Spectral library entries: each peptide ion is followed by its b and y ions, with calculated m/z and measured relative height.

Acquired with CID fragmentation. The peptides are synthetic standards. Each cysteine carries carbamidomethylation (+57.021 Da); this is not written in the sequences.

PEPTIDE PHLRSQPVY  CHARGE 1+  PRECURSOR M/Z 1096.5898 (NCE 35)
348.20	7	b3
378.20	5	y3
504.30	38	b4
506.26	4	y4
591.34	41	b5
719.39	98	b6
749.39	20	y6
816.45	5	b7
862.48	44	y7
915.52	100	b8
999.54	21	y8

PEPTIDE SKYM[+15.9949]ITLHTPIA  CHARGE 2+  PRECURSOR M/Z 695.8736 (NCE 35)
216.13	3	b2
300.19	16	y3
379.20	3	b3
401.24	6	y4
495.76	1	b8 2+
526.23	3	b4
538.30	6	y5
546.28	6	b9 2+
588.31	2	y10 2+
594.81	8	b10 2+
639.32	10	b5
651.38	100	y6
740.36	4	b6
752.43	9	y7
853.45	6	b7
865.51	4	y8
990.51	13	b8
1012.55	3	y9
1091.56	47	b9
1175.61	10	y10

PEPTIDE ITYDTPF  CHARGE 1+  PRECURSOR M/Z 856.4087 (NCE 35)
263.14	7	y2
364.19	5	y3
479.21	1	y4
493.23	7	b4
594.28	100	b5
642.28	5	y5
691.33	3	b6